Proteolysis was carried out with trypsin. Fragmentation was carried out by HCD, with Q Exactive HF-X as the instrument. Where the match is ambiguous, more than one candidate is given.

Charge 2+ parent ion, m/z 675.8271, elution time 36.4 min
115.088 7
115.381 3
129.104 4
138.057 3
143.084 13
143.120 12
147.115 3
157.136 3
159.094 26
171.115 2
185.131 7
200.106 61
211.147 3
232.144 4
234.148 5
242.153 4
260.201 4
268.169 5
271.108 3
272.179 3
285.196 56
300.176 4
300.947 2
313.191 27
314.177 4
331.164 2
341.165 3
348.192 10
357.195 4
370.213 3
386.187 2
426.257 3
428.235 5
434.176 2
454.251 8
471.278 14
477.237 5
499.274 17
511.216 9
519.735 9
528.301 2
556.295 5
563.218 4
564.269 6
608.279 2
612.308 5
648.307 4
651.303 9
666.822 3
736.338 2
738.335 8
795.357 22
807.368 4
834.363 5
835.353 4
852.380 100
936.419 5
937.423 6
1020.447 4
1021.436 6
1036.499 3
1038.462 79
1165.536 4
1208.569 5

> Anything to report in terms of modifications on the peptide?
Nope.

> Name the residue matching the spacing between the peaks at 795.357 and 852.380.
It works out to 57.023, which fits glycine (G) (residue mass 57.021).

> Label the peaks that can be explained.
a2 = 115.088, y1-H2O = 129.104, b2 = 143.084, int(GL-CO) = 143.120, y1 = 147.115, Imm-W = 159.094, int(GL) = 171.115, b3 = 200.106, y2 = 234.148, int(AGL) = 242.153, int(LW-CO) = 272.179, a4 = 285.196, int(LW) = 300.176, b4 = 313.191, y3-NH3 = 331.164, y3 = 348.192, int(GLW) = 357.195, int(AGLW) = 428.235, a5 = 471.278, y4 = 477.237, b5 = 499.274, y10-NH3^2 = 511.216, y10^2 = 519.735, a6 = 528.301, b6 = 556.295, y5 = 564.269, y6 = 651.303, precursor-H2O^2 = 666.822, y7 = 738.335, y8 = 795.357, y9-H2O = 834.363, y9-NH3 = 835.353, y9 = 852.380, y10-H2O = 1020.447, y10-NH3 = 1021.436, y10 = 1038.462, y12 = 1208.569

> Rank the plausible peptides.
AAGLWGGSSSENSK
ID confidence: very high
Next best: none close

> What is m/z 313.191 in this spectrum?
It is b4 at m/z 313.191: the first 4 residues (AAGL), charge 1+.

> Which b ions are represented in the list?
b2, b3, b4, b5 and b6.

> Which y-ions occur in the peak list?
y1, y2, y3, y4, y5, y6, y7, y8, y9, y10 and y12.